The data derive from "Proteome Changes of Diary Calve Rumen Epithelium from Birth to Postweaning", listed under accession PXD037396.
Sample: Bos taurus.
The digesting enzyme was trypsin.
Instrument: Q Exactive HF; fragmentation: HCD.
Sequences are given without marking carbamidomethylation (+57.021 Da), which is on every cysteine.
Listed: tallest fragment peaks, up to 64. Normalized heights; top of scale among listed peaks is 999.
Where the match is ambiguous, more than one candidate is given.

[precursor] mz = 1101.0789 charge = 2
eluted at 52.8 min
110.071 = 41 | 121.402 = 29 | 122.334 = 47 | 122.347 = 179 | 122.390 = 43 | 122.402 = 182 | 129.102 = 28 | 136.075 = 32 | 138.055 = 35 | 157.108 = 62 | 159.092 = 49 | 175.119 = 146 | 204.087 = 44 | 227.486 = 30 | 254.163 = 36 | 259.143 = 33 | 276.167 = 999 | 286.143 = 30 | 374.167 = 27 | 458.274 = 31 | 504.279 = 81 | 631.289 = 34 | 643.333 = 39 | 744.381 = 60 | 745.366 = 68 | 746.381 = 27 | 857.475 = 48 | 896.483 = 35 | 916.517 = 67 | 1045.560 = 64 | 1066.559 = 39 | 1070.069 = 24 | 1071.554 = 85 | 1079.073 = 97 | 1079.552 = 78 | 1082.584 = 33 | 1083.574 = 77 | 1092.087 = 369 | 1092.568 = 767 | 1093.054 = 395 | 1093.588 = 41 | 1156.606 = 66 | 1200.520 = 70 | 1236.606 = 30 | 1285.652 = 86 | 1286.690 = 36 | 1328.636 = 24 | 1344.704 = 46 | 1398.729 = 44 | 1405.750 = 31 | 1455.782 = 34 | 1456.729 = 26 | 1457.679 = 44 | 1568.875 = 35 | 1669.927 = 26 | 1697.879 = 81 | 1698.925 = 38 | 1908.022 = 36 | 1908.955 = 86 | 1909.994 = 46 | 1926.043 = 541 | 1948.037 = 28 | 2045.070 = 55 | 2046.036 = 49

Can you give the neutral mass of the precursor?
It comes to 2200.143 Da, via (m/z − 1.00728) × 2.

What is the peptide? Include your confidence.
RPFTQNLGLEELGIELDTR
Match confidence: 99%
Not ruled out: nothing close

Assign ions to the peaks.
{"y1": 175.119, "y2": 276.167, "y4": 504.279, "y8": 916.517, "y9": 1045.560, "y12": 1344.704, "y17": 1948.037, "y18": 2045.070, "b2": 254.163, "b6": 744.381, "b7": 857.475, "b10": 1156.606, "b11": 1285.652, "b11^2": 643.333, "b12": 1398.729, "b13": 1455.782, "b15": 1697.879, "y1-H2O": 157.108, "y2-NH3": 259.143, "y3-NH3": 374.167, "b8-H2O": 896.483, "b17-H2O": 1908.022, "b17-NH3": 1908.955, "parent-H2O^2": 1092.087, "parent-NH3^2": 1092.568}

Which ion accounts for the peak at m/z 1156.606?
The peak at m/z 1156.606 is b10: the first 10 residues (RPFTQNLGLE), charge 1+.